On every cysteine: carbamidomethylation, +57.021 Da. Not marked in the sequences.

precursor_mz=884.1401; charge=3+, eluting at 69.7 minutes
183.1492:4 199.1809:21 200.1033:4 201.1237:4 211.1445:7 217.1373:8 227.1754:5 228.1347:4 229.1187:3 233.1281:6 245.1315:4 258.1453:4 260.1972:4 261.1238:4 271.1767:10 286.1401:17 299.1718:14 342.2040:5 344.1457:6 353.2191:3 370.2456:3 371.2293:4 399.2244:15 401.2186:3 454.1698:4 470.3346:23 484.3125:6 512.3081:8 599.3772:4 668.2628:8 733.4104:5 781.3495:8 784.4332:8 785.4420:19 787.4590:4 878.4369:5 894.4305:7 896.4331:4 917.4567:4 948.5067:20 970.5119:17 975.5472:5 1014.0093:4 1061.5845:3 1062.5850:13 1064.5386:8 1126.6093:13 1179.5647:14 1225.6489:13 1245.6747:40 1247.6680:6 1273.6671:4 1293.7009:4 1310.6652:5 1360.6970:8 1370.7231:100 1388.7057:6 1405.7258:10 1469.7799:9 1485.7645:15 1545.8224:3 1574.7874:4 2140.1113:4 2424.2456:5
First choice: LIDGLILSGGHDVDPSLYGEEPLLK
ID confidence: high, 99%
Formula: C120H192N28O39; Calculated mass: 2649.3901 Da; Precursor mass error: +3.1 ppm; Explained intensity: 37%; Bond coverage: 13 of 24; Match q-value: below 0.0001; Measured neutral mass: 2649.398 Da
Fragment annotation: 199.18 (a(2)) | 227.18 (b(2)) | 258.15 (int(LSG)) | 260.20 (y(2)) | 286.14 (int(IDG)) | 342.20 (b(3)) | 371.23 (a(4)) | 399.22 (b(4)) | 470.33 (y(4)) | 484.31 (a(5)) | 512.31 (b(5)) | 599.38 (y(5)) | 785.44 (y(7)) | 948.51 (y(8)) | 1061.58 (y(9)) | 1245.67 (y(11)) | 1360.70 (y(12)) | 1405.73 (b(14)) | 1574.79 (y(14)) | 2424.25 (y(23))
Another precursor seems to contribute: GLLPYYSSTGIIDTLR, charge 2, m/z 884.98; its peaks: 975.55 (y(9)) | 1062.59 (y(10)) | 1225.65 (y(11)) | 1388.71 (y(12)) | 1485.76 (y(13))

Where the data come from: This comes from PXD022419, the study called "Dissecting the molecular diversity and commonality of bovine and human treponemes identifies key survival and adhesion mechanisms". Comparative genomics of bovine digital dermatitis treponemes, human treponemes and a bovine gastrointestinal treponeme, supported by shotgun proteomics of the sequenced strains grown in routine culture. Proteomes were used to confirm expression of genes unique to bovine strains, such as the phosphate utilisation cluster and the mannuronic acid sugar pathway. Proteolytic enzyme: trypsin. The spectra were recorded on Q Exactive.